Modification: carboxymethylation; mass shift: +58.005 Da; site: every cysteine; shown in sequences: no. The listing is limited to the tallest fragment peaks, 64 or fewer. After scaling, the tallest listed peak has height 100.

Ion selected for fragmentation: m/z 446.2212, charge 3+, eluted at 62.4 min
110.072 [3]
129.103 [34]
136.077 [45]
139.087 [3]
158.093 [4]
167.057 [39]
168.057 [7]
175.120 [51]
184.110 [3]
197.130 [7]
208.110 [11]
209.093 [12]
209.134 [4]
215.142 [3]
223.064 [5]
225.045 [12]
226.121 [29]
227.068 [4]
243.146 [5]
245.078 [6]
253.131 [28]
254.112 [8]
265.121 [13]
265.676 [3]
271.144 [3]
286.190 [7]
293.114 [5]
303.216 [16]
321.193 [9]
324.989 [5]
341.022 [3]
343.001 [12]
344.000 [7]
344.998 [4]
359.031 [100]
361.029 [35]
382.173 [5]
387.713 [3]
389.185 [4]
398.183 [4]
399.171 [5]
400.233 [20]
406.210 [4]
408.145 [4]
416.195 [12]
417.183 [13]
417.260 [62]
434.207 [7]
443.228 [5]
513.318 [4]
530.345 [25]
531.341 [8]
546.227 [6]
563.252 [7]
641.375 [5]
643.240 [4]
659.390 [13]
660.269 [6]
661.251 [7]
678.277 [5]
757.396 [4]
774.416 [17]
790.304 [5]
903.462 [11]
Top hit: [Formyl]-NKYEDEINKR
Reliability: good
Modified residues: formylation on the N-terminus; Calculated monoisotopic mass: 1335.6419 Da; Precursor mass error: -0.1 ppm; Explained intensity: 55%; Cleavages seen: 8 of 9; Measured neutral mass: 1335.642 Da; Order not fixed by the main ion series: N1-K2
Assigned peaks:
110.072 [3] ?
129.103 [34] ?
136.077 [45] imm(Y)
139.087 [3] ?
158.093 [4] y1-NH3
167.057 [39] ?
168.057 [7] ?
175.120 [51] y1
184.110 [3] ?
197.130 [7] ?
208.110 [11] ?
209.093 [12] b3-NH3++
209.134 [4] y3++
215.142 [3] ?
223.064 [5] ?
225.045 [12] ?
226.121 [29] ?
227.068 [4] int. ED-H2O
243.146 [5] a2
245.078 [6] int. ED
253.131 [28] b2-H2O
254.112 [8] ?
265.121 [13] int. YE-CO
265.676 [3] y4++
271.144 [3] b2
286.190 [7] y2-NH3
293.114 [5] int. YE
303.216 [16] y2
321.193 [9] y5-H2O++
324.989 [5] ?
341.022 [3] ?
343.001 [12] ?
344.000 [7] ?
344.998 [4] ?
359.031 [100] ?
361.029 [35] ?
382.173 [5] ?
387.713 [3] y6++
389.185 [4] ?
398.183 [4] ?
399.171 [5] ?
400.233 [20] y3-NH3
406.210 [4] a3
408.145 [4] int. YED
416.195 [12] b3-H2O
417.183 [13] b3-NH3
417.260 [62] y3
434.207 [7] b3
443.228 [5] y7-H2O++
513.318 [4] y4-NH3
530.345 [25] y4
531.341 [8] ?
546.227 [6] b4-NH3
563.252 [7] b4
641.375 [5] y5-H2O
643.240 [4] ?
659.390 [13] y5
660.269 [6] b5-H2O
661.251 [7] b5-NH3
678.277 [5] b5
757.396 [4] y6-NH3
774.416 [17] y6
790.304 [5] ?
903.462 [11] y7

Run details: The sample analysed here came from Homo sapiens. Doxycycline-induced BirA-Rho GTPase, 50 uM biotin 16 h, RIPA lysis, streptavidin pulldown, gel stacking band, trypsin digestion, nanoLC 3 h gradient, Orbitrap Fusion HCD, Mascot search. Protease: trypsin. MS used: Orbitrap Fusion.